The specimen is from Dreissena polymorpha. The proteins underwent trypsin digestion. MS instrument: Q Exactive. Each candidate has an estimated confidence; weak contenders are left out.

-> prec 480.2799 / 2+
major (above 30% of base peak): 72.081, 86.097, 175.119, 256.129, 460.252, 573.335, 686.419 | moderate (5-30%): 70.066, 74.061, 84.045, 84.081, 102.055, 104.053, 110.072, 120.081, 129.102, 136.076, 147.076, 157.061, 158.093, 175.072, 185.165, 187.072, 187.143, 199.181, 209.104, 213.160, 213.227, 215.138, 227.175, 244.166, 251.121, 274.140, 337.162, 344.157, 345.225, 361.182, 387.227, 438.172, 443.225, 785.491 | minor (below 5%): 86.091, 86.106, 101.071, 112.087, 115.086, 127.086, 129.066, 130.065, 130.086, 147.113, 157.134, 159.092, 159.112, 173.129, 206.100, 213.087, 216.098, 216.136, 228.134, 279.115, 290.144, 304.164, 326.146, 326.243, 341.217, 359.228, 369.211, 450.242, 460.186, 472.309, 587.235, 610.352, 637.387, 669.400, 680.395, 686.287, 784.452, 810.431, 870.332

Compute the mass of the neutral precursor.
958.545 Da, from (m/z − 1.00728) × 2.

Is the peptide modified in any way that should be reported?
No, there is none to report.

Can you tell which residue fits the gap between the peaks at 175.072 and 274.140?
The observed gap, 99.068, agrees with the residue mass of valine (V), 99.068.

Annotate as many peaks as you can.
- 175.119: y1+ +R
- 304.164: y2+ +E
- 361.182: y3+ +G
- 460.252: y4+ +V
- 573.335: y5+ +L
- 686.419: y6+ +I
- 785.491: y7+ +V
- 175.072: b2+ +SS
- 274.140: b3+ +V
- 387.227: b4+ +I
- 158.093: y1-NH3+
- 344.157: y3-NH3+
- 443.225: y4-NH3+
- 669.400: y6-NH3+
- 157.061: b2-H2O+
- 256.129: b3-H2O+
- 369.211: b4-H2O+
- 147.076: a2+
- 359.228: a4+
- 185.165: internal VI-CO
- 187.072: internal GE
- 199.181: internal IL-CO
- 213.160: internal VI
- 227.175: internal IL
- 326.243: internal VIL
- 72.081: imm V
- 84.045: imm E-H2O
- 86.097: imm L/I
- 102.055: imm E
- 112.087: imm R-NH3

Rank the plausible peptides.
SSVILVGER
Certainty: confident, 99%
Alternatives: none

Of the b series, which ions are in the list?
b2, b3 and b4.